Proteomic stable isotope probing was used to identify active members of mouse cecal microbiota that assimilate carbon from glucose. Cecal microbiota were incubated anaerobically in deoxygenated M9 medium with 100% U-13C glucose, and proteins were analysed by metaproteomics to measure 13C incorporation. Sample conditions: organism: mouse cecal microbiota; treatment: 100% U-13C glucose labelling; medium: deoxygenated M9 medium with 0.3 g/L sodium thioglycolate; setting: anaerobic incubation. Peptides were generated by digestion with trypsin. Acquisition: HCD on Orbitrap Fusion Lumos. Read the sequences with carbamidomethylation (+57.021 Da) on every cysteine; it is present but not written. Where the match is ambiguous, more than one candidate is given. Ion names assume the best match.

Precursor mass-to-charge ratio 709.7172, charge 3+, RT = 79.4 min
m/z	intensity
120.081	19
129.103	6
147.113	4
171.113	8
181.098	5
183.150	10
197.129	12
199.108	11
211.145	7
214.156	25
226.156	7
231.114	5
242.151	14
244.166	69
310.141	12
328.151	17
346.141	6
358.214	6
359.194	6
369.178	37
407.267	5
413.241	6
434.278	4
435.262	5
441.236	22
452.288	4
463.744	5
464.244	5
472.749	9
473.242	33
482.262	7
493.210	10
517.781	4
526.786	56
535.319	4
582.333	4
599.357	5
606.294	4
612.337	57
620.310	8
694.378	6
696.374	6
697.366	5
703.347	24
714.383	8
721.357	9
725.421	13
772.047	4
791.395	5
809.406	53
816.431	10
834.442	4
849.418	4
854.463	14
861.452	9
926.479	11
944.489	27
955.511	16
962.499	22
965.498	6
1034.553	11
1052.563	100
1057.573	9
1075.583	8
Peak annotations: Imm-F = 120.081 | y1-18 = 129.103 | y1 = 147.113 | int. PT-28 = 171.113 | int. PT-18 = 181.098 | int. LP-28 = 183.150 | int. PT = 199.108 | int. LP = 211.145 | a2 = 214.156 | y2-18 = 226.156 | b2 = 242.151 | y2 = 244.166 | int. PTE-18 = 310.141 | int. PTE = 328.151 | int. PIF = 358.214 | y3 = 359.194 | int. PGVD = 369.178 | int. TIPT = 413.241 | b4-18 = 434.278 | b4-17 = 435.262 | y4-17 = 441.236 | b4 = 452.288 | int. PIFD = 473.242 | y10-18(2+) = 517.781 | y10(2+) = 526.786 | b5-17 = 582.333 | b5 = 599.357 | y6 = 612.337 | int. PIFDF = 620.310 | b6-18 = 696.374 | b6 = 714.383 | int. PIFDFT = 721.357 | y7 = 725.421 | y8 = 854.463 | b7 = 861.452 | b8-18 = 944.489 | y9 = 955.511 | b8 = 962.499 | y10-18 = 1034.553 | y10 = 1052.563 | b9-18 = 1057.573 | b9 = 1075.583
Peptide call: QLPIFDFTIPTELPGVDPK, almost certain, 99%
Modifications: none | Precursor error: -0.1 ppm | Matched intensity: 78% | Measured neutral mass: 2126.130 Da